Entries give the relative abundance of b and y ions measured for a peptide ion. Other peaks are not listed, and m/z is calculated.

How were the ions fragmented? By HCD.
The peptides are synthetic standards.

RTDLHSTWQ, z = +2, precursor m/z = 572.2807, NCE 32
147.076 881 y1
312.167 441 b5^2
333.156 691 y2
355.683 514 b6^2
373.183 588 b3
406.206 646 b7^2
486.267 485 b4
499.246 323 b8^2
623.326 999 b5
710.358 367 b6
811.406 764 b7
997.485 397 b8

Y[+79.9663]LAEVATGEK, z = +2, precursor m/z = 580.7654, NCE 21
147.113 50 y1
276.155 10 y2
333.177 110 y3
357.121 539 b2
402.709 10 y8^2
428.158 290 b3
434.225 130 y4
459.251 20 y9^2
505.262 490 y5
557.201 250 b4
604.330 440 y6
656.269 220 b5
727.306 60 b6
733.373 490 y7
804.410 999 y8
828.354 50 b7
917.494 40 y9
1014.418 30 b9

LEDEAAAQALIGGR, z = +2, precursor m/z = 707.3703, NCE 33
175.119 150 y1
232.140 90 y2
243.134 440 b2
289.162 509 y3
358.161 330 b3
402.246 280 y4
487.203 80 b4
515.330 240 y5
558.241 70 b5
586.367 430 y6
629.278 50 b6
700.315 40 b7
714.426 529 y7
785.463 939 y8
828.373 20 b8
856.500 999 y9
899.411 40 b9
927.537 559 y10
1012.495 60 b10
1056.580 210 y11
1171.607 669 y12
1300.649 60 y13

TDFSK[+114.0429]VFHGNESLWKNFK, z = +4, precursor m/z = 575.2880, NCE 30
147.113 150 y1
217.082 809 b2
294.181 90 y2
361.703 120 y5^2
364.150 70 b3
408.224 230 y3
418.245 30 y6^2
453.898 60 y11^3
461.761 160 y7^2
502.921 70 y12^3
535.944 30 y13^3
536.319 220 y4
583.304 50 y9^2
611.814 260 y10^2
616.657 240 y14^3
624.294 90 b10^2
645.667 789 y15^3
680.344 450 y11^2
693.320 40 b5
694.690 999 y16^3
722.398 420 y5
733.032 250 y17^3
753.878 350 y12^2
803.412 460 y13^2
835.482 120 y6
922.515 100 y7
924.481 250 y14^2
939.457 50 b7
967.997 340 y15^2
1051.557 40 y8
1222.621 70 y10

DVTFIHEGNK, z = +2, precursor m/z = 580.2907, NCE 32
147.113 210 y1
215.103 629 b2
261.156 60 y2
292.643 30 y5^2
316.150 340 b3
318.177 170 y3
349.185 70 y6^2
422.719 190 y7^2
447.220 270 y4
463.219 90 b4
473.243 799 y8^2
522.777 90 y9^2
576.303 40 b5
584.279 749 y5
697.363 629 y6
713.362 30 b6
842.404 50 b7
844.431 529 y7
945.479 999 y8
1013.469 40 b9